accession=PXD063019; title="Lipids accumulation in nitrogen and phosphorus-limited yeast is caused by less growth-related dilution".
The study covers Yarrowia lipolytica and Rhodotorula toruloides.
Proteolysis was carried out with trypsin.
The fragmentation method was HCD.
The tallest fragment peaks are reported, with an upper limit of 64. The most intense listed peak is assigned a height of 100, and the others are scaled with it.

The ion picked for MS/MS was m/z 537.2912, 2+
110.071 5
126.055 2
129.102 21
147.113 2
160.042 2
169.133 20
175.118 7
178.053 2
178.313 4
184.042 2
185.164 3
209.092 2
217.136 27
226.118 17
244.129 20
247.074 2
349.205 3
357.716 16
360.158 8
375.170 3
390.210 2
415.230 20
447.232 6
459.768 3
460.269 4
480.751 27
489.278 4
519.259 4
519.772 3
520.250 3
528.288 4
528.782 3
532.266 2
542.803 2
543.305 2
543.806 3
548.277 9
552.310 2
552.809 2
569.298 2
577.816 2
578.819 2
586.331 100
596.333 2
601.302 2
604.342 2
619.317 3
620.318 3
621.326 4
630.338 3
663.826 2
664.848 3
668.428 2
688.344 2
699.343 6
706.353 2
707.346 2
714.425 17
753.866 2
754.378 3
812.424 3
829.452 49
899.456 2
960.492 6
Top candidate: LMDKPTNVR (prob. 0.99)
Molecular formula: C45H80N14O14S; Calculated monoisotopic mass: 1072.5699 Da; Matched intensity: 65%; Stretches of unproven order: T6-V8
Peak annotations:
y1: 175.118
a2: 217.136
internal-DK: 244.129
internal-MD: 247.074
y6-NH3++: 349.205
y6++: 357.716
b3: 360.158
internal-MDK: 375.170
y7++: 415.230
y8++: 480.751
y4: 489.278
parent-H2O++: 528.288
parent-NH3++: 528.782
y5-NH3: 569.298
y5: 586.331
y6: 714.425
y7-NH3: 812.424
y7: 829.452
y8: 960.492